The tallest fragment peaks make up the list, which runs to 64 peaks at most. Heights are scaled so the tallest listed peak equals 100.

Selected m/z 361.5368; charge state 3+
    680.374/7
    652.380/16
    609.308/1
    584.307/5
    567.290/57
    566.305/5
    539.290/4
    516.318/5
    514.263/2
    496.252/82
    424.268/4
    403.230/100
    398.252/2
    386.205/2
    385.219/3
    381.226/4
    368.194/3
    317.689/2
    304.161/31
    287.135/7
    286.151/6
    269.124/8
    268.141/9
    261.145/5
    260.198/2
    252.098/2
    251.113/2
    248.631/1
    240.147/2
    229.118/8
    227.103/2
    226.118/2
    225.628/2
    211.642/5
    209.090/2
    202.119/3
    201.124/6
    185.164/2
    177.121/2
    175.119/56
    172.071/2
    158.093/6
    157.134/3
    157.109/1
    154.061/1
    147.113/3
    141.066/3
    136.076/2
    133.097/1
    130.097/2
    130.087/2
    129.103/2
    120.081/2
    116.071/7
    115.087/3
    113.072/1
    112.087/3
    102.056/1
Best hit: none found

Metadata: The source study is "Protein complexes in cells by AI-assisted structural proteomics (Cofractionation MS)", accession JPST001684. Organism: Bacillus subtilis subsp. subtilis str. 168. Recorded for this sample: strain: 168. The protease used was trypsin. Measurements were performed with Q Exactive as the instrument.